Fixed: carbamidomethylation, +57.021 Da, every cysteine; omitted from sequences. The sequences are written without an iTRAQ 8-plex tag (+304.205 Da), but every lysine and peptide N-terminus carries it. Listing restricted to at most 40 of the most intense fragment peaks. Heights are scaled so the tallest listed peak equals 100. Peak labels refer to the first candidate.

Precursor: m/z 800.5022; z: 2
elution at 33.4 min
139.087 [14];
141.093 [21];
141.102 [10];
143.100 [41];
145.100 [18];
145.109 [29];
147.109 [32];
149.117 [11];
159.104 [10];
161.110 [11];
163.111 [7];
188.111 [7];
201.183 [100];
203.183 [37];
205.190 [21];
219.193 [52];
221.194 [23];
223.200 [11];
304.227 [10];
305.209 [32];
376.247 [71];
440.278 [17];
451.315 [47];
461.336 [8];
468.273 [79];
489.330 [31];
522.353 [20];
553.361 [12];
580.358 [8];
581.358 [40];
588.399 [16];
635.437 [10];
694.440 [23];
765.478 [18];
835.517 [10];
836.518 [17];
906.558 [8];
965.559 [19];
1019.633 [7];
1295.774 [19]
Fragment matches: 305.209 -> cleaved tag, 440.278 -> a1, 451.315 -> y1, 468.273 -> b1, 522.353 -> y2, 553.361 -> a2, 581.358 -> b2, 635.437 -> y3, 694.440 -> b3, 765.478 -> b4, 835.517 -> y5, 836.518 -> b5, 906.558 -> y6, 965.559 -> b6, 1019.633 -> y7
Putative peptide: YILAAEIAK
Match probability: 0.90
Calculated monoisotopic mass: 1598.9857 Da
Precursor error: +2.6 ppm
Matched intensity: 37%
Bonds covered: 8 of 8
Residues the ladder does not order: none

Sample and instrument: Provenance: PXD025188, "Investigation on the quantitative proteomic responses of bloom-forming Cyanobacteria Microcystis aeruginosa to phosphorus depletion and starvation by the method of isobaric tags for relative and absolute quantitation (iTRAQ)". Biological source: Microcystis aeruginosa. The sample: strain: FACHB-905; material: cells; medium: BG-11 with varied phosphorus; time: 7 days; mixed conditions: phosphorus 5.4 mg/L (2 replicates), 0.054 mg/L (3 replicates), 0 mg/L (3 replicates); fraction: SCX fraction 6. The sample was digested using trypsin. Mass spectrometer: Q Exactive HF. Fragmentation method: HCD.